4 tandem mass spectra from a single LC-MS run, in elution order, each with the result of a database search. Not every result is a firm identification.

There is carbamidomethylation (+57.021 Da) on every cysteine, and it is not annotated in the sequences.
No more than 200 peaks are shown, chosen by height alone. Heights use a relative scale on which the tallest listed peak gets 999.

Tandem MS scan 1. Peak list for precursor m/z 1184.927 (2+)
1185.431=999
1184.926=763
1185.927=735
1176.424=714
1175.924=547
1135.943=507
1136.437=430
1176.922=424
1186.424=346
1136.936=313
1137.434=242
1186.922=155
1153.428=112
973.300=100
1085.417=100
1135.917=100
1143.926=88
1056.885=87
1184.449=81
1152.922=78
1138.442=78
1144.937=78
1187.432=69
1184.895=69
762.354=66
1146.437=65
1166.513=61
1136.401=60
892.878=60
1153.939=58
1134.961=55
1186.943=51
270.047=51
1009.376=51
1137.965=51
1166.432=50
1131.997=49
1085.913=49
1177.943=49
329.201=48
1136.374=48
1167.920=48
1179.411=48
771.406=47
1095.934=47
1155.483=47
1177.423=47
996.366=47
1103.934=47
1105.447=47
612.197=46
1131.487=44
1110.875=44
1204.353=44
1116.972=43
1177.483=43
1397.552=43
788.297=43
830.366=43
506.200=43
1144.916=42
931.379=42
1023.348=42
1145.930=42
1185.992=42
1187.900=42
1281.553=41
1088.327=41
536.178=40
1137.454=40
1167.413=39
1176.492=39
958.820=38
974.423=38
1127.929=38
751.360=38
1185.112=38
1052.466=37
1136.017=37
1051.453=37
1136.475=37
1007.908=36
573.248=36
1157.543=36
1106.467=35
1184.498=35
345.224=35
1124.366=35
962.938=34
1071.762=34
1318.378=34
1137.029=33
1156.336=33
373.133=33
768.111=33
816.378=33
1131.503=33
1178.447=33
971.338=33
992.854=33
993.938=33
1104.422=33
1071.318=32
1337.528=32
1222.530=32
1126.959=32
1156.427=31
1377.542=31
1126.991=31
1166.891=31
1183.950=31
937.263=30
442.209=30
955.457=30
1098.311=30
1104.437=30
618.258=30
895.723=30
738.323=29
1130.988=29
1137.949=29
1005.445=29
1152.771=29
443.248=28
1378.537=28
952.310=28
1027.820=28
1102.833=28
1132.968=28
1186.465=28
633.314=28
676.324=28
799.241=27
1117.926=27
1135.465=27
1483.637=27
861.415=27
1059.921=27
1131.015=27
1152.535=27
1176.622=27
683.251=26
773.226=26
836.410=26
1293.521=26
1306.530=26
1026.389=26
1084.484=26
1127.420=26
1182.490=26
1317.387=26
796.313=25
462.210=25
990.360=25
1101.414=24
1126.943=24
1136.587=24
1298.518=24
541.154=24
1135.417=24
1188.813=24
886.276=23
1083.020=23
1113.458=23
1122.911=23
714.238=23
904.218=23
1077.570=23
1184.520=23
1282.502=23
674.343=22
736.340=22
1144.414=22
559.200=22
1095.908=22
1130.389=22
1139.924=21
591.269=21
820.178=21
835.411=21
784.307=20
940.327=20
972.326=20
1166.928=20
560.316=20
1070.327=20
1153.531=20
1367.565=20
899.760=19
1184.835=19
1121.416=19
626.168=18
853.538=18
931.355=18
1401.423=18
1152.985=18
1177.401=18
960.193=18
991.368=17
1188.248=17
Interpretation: EEGRCS(+79.97)SSDDDTDVDM(+15.99)EGLR (about even, 55%) / EEGRCSS(+79.97)SDDDTDVDM(+15.99)EGLR (less likely, 20%) / EEGRCSSS(+79.97)DDDTDVDM(+15.99)EGLR (less likely, 15%)
Protein: Pre-B-cell leukemia transcription factor-interacting protein 1 (PBXIP1, Q96AQ6)
Position in protein: 141-160
Organism: Homo sapiens
Neutral mass: 2367.839 Da
Matched peaks (top candidate): {"345.22": "y3+", "1051.45": "y9+", "1166.51": "y10+", "799.24": "b6+", "886.28": "b7+", "973.30": "b8+", "1088.33": "b9+", "1318.38": "b11+", "940.33": "y16-H2O++", "788.30": "b7-H3PO4+", "990.36": "b9-H3PO4+", "1070.33": "b9-H2O+", "1071.32": "b9-NH3+", "1401.42": "b12-H2O+", "1135.94": "p-H3PO4++", "1152.92": "p-CH4SO++", "1175.92": "p-H2O++", "1184.93": "p++", "541.15": "GRCS(+79.97) internal", "991.37": "b9-H3PO4+ M+1", "1153.43": "p-CH4SO++ M+1", "1153.94": "p-CH4SO++ M+2", "1176.42": "p-H2O++ M+1", "1176.92": "p-H2O++ M+2", "1177.42": "p-H2O++ M+3", "1185.43": "p++ M+1", "1185.93": "p++ M+2", "1186.42": "p++ M+3"}

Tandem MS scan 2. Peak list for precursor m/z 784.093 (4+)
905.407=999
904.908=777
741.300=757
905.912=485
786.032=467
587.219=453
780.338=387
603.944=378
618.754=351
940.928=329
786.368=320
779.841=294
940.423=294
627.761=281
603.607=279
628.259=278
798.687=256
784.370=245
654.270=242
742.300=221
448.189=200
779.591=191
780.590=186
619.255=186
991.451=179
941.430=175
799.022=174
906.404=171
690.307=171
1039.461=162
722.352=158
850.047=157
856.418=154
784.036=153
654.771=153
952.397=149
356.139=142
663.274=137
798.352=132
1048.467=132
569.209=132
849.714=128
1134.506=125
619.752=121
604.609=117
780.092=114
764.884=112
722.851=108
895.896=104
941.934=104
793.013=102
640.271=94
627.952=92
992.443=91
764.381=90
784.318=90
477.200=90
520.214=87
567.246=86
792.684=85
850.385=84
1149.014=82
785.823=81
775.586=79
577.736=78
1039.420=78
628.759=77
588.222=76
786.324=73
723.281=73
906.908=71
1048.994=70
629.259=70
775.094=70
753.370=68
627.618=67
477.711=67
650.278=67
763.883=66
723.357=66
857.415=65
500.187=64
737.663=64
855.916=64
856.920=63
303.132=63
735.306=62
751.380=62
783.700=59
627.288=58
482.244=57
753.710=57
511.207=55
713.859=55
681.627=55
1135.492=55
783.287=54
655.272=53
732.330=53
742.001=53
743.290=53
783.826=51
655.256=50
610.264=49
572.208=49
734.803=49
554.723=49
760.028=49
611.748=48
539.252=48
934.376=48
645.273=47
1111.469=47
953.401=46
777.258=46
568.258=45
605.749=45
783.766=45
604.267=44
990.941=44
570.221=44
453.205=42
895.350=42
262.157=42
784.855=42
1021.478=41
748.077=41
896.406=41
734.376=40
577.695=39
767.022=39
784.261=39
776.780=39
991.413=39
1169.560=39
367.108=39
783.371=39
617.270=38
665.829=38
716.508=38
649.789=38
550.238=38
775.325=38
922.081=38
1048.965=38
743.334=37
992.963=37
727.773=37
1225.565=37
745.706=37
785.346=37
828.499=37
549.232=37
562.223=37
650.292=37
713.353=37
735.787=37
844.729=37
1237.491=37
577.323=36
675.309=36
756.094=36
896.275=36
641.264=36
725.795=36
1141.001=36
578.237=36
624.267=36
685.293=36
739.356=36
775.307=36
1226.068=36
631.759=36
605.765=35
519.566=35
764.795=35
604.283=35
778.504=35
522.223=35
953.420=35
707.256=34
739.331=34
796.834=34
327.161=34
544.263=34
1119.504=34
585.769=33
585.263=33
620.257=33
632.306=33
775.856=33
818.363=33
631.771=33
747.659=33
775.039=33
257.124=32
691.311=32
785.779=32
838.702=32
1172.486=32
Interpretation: SHMSGSPGPGGSNTAPST(+79.97)PVIGGSDKPGMEEK (more likely than not, 75%) / SHMSGSPGPGGSNTAPS(+79.97)TPVIGGSDKPGMEEK (less likely, 10%)
Protein: Extended synaptotagmin-2 (ESYT2, A0FGR8)
Position in protein: 688-719
Organism: Homo sapiens
Neutral mass: 3132.343 Da
Matched peaks (top candidate): {"690.31": "y6+", "539.25": "y10++", "1134.51": "y11+", "722.35": "y14++", "904.91": "y17++", "603.61": "y17+++", "940.42": "y18++", "627.29": "y18+++", "990.94": "y19++", "798.35": "y24+++", "1225.57": "y25++", "849.71": "y26+++", "356.14": "b3+", "500.19": "b5+", "587.22": "b6+", "741.30": "b8+", "448.19": "b10++", "952.40": "b11+", "1039.42": "b12+", "520.21": "b12++", "627.76": "b14++", "663.27": "b15++", "953.42": "b30+++", "713.35": "y14-H2O++", "713.86": "y14-NH3++", "763.88": "y15-H3PO4++", "855.92": "y17-H3PO4++", "895.90": "y17-H2O++", "1039.46": "y20-NH3++", "1111.47": "y22-NH3++", "569.21": "b6-H2O+", "723.28": "b8-H2O+", "934.38": "b11-H2O+", "511.21": "b12-H2O++", "1237.49": "b14-NH3+", "618.75": "b14-H2O++", "654.27": "b15-H2O++", "796.83": "b18-H3PO4++", "991.41": "b21-H2O++", "1048.47": "b23-H2O++", "779.59": "p-H2O++++", "779.84": "p-NH3++++", "453.21": "PGPGGS internal", "562.22": "PST(+79.97)PV internal", "675.31": "PST(+79.97)PVI internal", "588.22": "b6+ M+1", "603.94": "y17+++ M+1", "604.28": "y17+++ M+2", "619.26": "b14-H2O++ M+1", "619.75": "b14-H2O++ M+2", "620.26": "b14-H2O++ M+3", "627.62": "y18+++ M+1", "627.95": "y18+++ M+2", "628.26": "b14++ M+1", "628.76": "b14++ M+2", "629.26": "b14++ M+3", "654.77": "b15-H2O++ M+1", "655.27": "b15-H2O++ M+2", "691.31": "y6+ M+1", "722.85": "y14++ M+1", "723.36": "y14++ M+2", "742.30": "b8+ M+1", "764.38": "y15-H3PO4++ M+1", "764.88": "y15-H3PO4++ M+2", "780.09": "p-NH3++++ M+1", "780.34": "p-NH3++++ M+2", "780.59": "p-NH3++++ M+3", "798.69": "y24+++ M+1", "799.02": "y24+++ M+2", "850.05": "y26+++ M+1", "850.39": "y26+++ M+2", "905.41": "y17++ M+1", "905.91": "y17++ M+2", "940.93": "y18++ M+1", "941.43": "y18++ M+2", "941.93": "y18++ M+3", "953.40": "b11+ M+1", "1048.97": "b23-H2O++ M+1", "1226.07": "y25++ M+1"}

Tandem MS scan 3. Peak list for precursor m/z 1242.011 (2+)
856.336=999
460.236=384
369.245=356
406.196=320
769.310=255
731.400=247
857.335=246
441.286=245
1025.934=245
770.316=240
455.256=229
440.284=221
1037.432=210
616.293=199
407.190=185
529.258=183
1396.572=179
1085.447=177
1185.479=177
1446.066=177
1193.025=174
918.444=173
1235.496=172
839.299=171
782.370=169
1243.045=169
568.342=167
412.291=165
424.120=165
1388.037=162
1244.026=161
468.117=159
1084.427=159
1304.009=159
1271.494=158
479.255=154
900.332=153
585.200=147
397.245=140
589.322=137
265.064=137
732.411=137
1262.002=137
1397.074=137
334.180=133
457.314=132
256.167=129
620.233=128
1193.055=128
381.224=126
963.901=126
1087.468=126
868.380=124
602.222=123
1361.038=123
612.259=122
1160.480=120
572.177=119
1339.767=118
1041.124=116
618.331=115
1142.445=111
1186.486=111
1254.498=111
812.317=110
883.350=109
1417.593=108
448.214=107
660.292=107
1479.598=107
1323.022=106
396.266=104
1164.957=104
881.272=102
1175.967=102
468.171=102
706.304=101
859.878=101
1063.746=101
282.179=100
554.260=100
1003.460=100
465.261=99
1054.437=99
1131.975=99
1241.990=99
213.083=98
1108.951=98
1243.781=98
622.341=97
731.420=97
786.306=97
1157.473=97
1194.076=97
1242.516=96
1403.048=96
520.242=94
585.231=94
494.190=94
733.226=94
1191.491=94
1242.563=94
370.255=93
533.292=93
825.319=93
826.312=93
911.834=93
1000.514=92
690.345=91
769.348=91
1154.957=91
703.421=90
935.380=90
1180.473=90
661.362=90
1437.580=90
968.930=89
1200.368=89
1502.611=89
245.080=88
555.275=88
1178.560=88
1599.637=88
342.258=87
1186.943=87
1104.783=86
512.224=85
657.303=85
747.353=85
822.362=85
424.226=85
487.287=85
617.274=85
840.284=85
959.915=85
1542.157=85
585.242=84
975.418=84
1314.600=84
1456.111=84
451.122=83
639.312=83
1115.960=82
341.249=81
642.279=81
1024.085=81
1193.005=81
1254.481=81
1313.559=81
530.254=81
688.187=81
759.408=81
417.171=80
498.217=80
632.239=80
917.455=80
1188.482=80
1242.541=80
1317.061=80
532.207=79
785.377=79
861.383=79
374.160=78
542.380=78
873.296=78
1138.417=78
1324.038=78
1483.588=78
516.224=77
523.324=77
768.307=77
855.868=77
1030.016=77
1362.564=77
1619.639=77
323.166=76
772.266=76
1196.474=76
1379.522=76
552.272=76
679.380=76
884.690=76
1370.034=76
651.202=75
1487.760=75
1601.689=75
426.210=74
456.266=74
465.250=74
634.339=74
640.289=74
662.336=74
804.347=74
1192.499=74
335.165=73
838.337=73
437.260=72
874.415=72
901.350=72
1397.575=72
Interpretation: (-17.03)-QGADREESPMTGVCVQQS(+79.97)PVASS (highly likely, 90%)
Cleavages seen: 7 of 22
Protein: Dual specificity tyrosine-phosphorylation-regulated kinase 1A (DYRK1A, Q13627)
Position in protein: 741-763
Organism: Homo sapiens
Neutral mass: 2482.007 Da
Matched peaks: {"460.24": "y5+", "883.35": "y8+", "1142.45": "y10+", "769.31": "b7+", "856.34": "b8+", "1084.43": "b10+", "1185.48": "b11+", "529.26": "y6-H3PO4+", "785.38": "y8-H3PO4+", "935.38": "b9-H2O+", "1483.59": "b14-H2O+", "1180.47": "b22-H2O++", "1157.47": "a11+", "1193.03": "p-H3PO4++", "770.32": "b7+ M+1", "857.34": "b8+ M+1", "1186.49": "b11+ M+1"}

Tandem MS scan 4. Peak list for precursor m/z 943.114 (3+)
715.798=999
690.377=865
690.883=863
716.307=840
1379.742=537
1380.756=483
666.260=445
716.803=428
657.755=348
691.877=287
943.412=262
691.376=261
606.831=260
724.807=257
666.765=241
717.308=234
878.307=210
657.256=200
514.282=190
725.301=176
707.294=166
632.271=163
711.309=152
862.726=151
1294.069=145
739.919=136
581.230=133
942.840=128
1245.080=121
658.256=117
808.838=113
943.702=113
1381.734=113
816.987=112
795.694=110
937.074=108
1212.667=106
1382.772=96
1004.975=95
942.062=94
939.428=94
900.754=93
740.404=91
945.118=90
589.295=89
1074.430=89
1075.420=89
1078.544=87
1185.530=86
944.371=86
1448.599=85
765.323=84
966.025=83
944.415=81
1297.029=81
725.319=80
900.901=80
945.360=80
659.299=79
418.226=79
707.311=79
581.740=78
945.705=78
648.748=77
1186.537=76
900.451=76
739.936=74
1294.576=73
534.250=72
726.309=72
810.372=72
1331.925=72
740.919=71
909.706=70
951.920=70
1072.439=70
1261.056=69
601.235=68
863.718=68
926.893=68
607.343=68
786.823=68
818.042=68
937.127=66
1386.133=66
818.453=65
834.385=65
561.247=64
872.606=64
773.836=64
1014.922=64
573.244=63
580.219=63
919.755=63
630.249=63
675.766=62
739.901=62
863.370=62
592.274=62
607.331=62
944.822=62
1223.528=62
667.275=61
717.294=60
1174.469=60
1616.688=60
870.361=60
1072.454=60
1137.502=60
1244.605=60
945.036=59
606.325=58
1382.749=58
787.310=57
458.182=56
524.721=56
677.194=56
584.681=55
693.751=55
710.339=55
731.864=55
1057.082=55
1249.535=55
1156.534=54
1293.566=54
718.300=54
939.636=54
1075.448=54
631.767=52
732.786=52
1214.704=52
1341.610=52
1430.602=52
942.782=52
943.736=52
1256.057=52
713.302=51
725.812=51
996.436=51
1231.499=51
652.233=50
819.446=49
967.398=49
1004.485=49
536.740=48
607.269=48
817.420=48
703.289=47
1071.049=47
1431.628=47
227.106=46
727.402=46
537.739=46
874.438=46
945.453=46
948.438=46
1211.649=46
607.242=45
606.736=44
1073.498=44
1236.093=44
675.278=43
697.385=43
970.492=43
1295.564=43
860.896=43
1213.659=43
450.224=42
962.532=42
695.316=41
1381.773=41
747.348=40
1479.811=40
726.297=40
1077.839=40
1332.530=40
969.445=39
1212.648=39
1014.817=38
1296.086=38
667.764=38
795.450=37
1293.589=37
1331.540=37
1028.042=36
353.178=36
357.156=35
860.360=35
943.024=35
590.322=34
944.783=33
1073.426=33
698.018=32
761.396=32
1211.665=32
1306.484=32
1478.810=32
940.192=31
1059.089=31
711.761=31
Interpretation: QPSWDPS(+79.97)PVSSTVPAPSPLSAAAVSPSK (about even, 55%) / QPS(+79.97)WDPSPVSSTVPAPSPLSAAAVSPSK (less likely, 30%)
Protein: Reticulon-4 (RTN4, Q9NQC3)
Position in protein: 105-132
Organism: Homo sapiens
Neutral mass: 2826.320 Da
Matched peaks (top candidate): {"418.23": "y4+", "817.42": "y9+", "514.28": "y11++", "1211.65": "y13+", "606.33": "y13++", "1379.74": "y15+", "690.38": "y15++", "1478.81": "y16+", "739.92": "y16++", "711.31": "b6+", "878.31": "b7+", "1074.43": "b9+", "1448.60": "b13+", "1616.69": "b15+", "1156.53": "y24-NH3++", "1341.61": "y27-NH3++", "1331.54": "b12-H2O+", "1332.53": "b12-NH3+", "1430.60": "b13-H2O+", "937.13": "p-H2O+++", "353.18": "PAPS internal", "690.88": "y15++ M+1", "1212.65": "y13+ M+1", "1213.66": "y13+ M+2", "1380.76": "y15+ M+1", "1479.81": "y16+ M+1"}

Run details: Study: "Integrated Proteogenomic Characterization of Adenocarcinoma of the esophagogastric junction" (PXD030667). Organism(s): Homo sapiens. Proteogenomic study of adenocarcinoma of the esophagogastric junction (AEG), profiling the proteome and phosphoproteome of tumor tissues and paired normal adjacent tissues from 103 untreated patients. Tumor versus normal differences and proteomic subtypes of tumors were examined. Peptides were produced with trypsin as the protease. Instrument for these spectra: autoflex.